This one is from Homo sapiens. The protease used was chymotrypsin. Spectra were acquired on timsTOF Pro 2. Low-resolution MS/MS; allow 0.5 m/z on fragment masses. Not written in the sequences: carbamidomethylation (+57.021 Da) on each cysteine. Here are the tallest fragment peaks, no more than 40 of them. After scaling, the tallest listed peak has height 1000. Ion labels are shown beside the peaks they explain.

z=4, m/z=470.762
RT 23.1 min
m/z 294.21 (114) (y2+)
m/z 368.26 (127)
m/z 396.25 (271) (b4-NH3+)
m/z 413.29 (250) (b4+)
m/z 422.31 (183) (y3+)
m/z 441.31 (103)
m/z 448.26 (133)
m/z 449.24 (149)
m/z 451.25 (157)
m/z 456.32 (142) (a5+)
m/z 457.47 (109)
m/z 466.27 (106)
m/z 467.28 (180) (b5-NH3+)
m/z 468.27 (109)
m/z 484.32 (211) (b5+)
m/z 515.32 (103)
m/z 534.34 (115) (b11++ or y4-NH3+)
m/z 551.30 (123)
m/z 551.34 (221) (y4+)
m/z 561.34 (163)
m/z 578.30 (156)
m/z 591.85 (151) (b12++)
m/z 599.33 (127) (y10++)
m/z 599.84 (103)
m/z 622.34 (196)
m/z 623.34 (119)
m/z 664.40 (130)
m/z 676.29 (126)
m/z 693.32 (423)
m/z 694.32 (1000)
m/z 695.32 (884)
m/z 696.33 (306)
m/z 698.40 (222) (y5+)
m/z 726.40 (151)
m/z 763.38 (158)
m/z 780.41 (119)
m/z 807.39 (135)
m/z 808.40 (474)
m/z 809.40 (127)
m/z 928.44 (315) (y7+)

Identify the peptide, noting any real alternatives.
KANVAKAGLVDDFEKKF
Estimated probability: 99%